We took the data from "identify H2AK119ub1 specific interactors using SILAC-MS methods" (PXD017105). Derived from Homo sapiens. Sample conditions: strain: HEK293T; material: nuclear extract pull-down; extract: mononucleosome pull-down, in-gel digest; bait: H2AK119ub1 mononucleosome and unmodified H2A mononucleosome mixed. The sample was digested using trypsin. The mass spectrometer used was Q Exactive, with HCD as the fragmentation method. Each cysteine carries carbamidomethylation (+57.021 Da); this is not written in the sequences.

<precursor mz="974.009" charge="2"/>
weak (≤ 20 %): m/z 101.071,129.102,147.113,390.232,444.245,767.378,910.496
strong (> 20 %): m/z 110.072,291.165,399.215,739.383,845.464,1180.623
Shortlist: {"ATSLAWHPTHPSTVAVGSK": "strong"}
Chemical formula: C87H135N25O26
Calculated mass: 1946.0010 Da
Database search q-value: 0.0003
Taxon: Homo sapiens
Order not shown by the fragments: A1-A5, W6-H7, P8-H10, P11-A15, G17-S18
Explained peaks: 147.113 = y1 | 291.165 = y3 | 390.232 = y4 | 845.464 = y9 | 1180.623 = y12 | 444.245 = b5 | 767.378 = b7 | 129.102 = y1-H2O | 739.383 = a7 | 110.072 = imm(H)